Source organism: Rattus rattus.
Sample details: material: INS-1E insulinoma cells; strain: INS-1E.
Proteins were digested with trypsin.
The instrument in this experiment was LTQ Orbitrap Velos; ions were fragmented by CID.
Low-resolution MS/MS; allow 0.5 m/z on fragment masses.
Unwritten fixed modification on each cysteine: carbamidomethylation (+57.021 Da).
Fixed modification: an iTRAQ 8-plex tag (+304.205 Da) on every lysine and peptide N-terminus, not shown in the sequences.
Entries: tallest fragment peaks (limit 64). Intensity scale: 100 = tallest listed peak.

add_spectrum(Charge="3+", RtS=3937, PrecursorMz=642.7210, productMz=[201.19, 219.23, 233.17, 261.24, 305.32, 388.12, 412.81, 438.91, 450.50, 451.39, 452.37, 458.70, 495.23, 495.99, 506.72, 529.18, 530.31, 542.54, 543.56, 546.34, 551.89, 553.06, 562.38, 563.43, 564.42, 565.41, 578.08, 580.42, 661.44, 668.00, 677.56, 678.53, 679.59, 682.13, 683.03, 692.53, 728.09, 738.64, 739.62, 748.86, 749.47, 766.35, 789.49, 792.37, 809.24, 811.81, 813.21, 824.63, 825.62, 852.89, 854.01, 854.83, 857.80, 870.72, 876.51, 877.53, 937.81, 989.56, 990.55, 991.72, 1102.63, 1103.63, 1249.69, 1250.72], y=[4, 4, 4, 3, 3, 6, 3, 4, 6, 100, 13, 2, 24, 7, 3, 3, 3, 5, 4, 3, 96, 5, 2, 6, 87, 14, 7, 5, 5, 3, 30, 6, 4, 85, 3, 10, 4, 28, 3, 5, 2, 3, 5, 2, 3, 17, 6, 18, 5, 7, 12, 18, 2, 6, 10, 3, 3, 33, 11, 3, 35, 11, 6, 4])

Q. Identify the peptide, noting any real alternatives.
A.
* DNNDLLLFILK | 99%

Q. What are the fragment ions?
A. 451.39 y1; 551.89 b7++; 564.42 y2; 682.13 b9++; 1102.63 b7; 989.56 b6; 677.56 y3; 738.64 b10++; 495.23 b6++; 824.63 y4; 565.41 y2 iso1; 452.37 y1 iso1; 1103.63 b7 iso1; 990.55 b6 iso1; 876.51 b5; 678.53 y3 iso1; 1249.69 b8; 825.62 y4 iso1; 1250.72 b8 iso1; 438.91 b5++; 877.53 b5 iso1; 937.81 y5; 412.81 y4++

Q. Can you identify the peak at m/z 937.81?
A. m/z 937.81 is assigned as y5, that is, the last 5 residues (LFILK), charge 1+.

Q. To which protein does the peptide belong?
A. DNA replication licensing factor MCM2 (Mcm2, D3ZP96, Rattus norvegicus), residues 828 to 838.

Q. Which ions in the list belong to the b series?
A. b5, b6, b7, b8, b9 and b10.

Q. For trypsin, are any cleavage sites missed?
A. No, none.